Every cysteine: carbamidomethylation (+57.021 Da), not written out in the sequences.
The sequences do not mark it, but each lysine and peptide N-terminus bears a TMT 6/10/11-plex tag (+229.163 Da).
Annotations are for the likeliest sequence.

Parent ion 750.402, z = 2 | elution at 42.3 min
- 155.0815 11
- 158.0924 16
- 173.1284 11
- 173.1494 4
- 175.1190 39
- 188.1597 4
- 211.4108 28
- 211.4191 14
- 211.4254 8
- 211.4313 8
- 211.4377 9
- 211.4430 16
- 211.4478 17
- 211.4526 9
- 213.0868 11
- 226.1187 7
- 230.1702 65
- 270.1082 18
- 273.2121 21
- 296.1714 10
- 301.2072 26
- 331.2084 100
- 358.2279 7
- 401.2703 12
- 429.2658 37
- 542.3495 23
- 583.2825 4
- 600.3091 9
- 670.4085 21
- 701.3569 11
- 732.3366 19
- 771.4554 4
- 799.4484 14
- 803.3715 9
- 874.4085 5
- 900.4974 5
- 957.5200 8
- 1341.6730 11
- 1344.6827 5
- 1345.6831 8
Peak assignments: 175.1190 y1 +R, 331.2084 y3 +GV, 600.3091 y6 +GPD, 701.3569 y7 +T, 301.2072 b1 +A, 429.2658 b2 +Q, 542.3495 b3 +L, 670.4085 b4 +Q, 799.4484 b5 +E, 900.4974 b6 +T, 957.5200 b7 +G, 158.0924 y1-17, 583.2825 y6-17, 273.2121 a1, 401.2703 a2, 771.4554 a5, 155.0815 internal GP, 213.0868 internal PD, 270.1082 internal GPD, 230.1702 cleaved tag
First choice: AQLQETGPDGVR 0.99
Calculated mass: 1498.7943 Da
Cleavages seen: 9 of 11
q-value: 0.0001
From protein: Sterol 26-hydroxylase, mitochondrial (Cyp27a1, Q9DBG1)
Residues: 297-308
Organism: Mus musculus
Observed mass: 1498.789 Da

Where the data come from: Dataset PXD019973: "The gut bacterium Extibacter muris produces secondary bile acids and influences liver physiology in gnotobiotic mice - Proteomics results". Sample species: Mus musculus. Recorded for this sample: material: liver. Peptides were produced with trypsin as the protease. Note that the instrument was Q Exactive HF.